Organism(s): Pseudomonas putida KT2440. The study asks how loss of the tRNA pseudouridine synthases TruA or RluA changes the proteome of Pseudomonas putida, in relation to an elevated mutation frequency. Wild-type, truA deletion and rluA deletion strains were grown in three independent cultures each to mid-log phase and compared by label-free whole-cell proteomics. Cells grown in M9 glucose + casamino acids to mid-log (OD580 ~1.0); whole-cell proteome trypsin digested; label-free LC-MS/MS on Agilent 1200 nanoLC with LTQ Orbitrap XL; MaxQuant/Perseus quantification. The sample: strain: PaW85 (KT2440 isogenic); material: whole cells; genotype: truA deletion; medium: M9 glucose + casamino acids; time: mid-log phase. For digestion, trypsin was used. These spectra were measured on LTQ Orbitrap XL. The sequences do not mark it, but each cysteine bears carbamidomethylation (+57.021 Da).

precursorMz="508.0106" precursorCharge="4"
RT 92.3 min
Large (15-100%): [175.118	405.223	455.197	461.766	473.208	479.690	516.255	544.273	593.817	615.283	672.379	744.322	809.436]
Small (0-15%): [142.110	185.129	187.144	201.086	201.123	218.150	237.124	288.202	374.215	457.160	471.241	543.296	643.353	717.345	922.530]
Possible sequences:
1. RDNSAAEVTYLHQGIAQR (0.99)
PTMs: none
Share of listed intensity explained: 73%
Backbone bonds with an ion: 10 of 17
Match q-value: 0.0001
Source protein: Small heat shock protein IbpA (ibpA, Q88LF1)
Protein positions: 81-98
Taxon: Pseudomonas putida
Neutral mass: 2028.013 Da
Assignments:
175.12: y_1
185.13: internal-IA
201.09: internal-AE
201.12: internal-VT
374.22: y_3
405.22: y_7(2+)
455.20: b_4-H2O
461.77: y_8(2+)
473.21: b_4
543.30: y_9(2+)
593.82: y_10(2+)
615.28: b_6
643.35: y_11(2+)
672.38: y_6
744.32: b_7
809.44: y_7
922.53: y_8